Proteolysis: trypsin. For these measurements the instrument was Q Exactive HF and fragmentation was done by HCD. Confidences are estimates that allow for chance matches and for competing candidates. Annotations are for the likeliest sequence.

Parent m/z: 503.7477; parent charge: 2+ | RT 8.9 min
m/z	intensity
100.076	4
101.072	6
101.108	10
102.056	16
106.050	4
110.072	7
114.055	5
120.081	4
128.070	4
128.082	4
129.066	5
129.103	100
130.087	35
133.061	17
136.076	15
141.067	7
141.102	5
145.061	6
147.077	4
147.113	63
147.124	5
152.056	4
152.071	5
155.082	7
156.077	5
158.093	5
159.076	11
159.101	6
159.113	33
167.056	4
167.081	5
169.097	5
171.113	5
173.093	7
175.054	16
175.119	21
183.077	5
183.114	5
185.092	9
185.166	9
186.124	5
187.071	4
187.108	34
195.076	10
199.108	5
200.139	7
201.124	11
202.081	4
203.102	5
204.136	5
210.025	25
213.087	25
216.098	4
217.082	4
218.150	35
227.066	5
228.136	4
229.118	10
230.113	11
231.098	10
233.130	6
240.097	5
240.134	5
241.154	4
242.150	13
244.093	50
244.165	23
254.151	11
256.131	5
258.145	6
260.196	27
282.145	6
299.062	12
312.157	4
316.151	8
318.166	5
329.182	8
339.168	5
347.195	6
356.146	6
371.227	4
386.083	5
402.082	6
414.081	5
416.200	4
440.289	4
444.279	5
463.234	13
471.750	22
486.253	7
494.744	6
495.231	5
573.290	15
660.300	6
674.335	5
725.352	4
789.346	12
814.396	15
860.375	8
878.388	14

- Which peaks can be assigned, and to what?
  147.113	y1 +K
218.150	y2 +A
347.195	y3 +E
573.290	y5 +PE
674.335	y6 +T
878.388	y8 +GM(+15.99)
186.124	b2 +KG
660.300	b6
789.346	b7 +E
860.375	b8 +A
129.103	y1-H2O
130.087	y1-NH3
200.139	y2-H2O
201.124	y2-NH3
329.182	y3-H2O
814.396	y8-CH4SO
169.097	b2-NH3
416.200	b4-H2O
725.352	b7-CH4SO
101.108	a1
471.750	prec-CH4SO(2+)
494.744	prec-H2O(2+)
495.231	prec-NH3(2+)
356.146	int. PEE
102.056	Imm-E

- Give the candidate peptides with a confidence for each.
  KGM(+15.99)TPEEAK
Estimated confidence: 99%

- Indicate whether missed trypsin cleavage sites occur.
  Missed cleavages: 1; C-terminal to K1.

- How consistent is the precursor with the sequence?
  Error in ppm: +0.7 (calculated m/z 503.7473).

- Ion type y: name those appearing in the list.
  y1, y2, y3, y5, y6 and y8.